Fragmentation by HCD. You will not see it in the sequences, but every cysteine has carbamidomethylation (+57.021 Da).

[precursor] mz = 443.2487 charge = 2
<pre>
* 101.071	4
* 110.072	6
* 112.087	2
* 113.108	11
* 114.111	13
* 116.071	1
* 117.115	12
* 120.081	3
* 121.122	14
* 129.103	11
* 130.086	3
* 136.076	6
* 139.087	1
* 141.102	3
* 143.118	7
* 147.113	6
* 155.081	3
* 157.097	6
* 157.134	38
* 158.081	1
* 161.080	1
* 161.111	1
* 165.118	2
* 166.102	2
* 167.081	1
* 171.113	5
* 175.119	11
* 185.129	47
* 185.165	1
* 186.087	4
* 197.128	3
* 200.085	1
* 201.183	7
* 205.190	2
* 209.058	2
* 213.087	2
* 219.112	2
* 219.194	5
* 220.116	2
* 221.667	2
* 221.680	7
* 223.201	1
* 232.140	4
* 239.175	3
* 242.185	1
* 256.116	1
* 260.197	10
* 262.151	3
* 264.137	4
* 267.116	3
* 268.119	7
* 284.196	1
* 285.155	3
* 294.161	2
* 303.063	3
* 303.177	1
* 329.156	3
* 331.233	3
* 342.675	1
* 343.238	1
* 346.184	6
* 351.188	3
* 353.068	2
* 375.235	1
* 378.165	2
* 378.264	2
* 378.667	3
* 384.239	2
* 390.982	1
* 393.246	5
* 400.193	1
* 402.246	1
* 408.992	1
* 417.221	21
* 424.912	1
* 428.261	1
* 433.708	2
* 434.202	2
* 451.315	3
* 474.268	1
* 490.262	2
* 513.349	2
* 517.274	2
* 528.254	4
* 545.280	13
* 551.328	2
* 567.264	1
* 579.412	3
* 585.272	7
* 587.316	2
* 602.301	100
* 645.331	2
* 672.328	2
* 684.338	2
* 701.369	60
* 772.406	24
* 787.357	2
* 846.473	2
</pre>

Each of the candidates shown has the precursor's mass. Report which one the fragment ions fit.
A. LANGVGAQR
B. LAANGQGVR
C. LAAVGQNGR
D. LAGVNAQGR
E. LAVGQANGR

E, which is LAVGQANGR. Counting the matched b and y ions gives 8 for A, 5 for B, 7 for C, 7 for D and 11 for E.

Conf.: 0.99
Peak identities:
101.071 Imm-Q
112.087 Imm-R-NH3
129.103 int(VG-CO)
143.118 int(AV-CO)
157.097 int(VG)
157.134 a2+
171.113 int(AV)
175.119 y1+
185.129 b2+
186.087 int(GQ)
232.140 y2+
284.196 b3+
285.155 int(VGQ)
329.156 y3-NH3+
342.675 y7-NH3++
346.184 y3+
351.188 y7++
400.193 y4-NH3+
417.221 y4+
528.254 y5-NH3+
545.280 y5+
585.272 y6-NH3+
602.301 y6+
684.338 y7-NH3+
701.369 y7+
772.406 y8+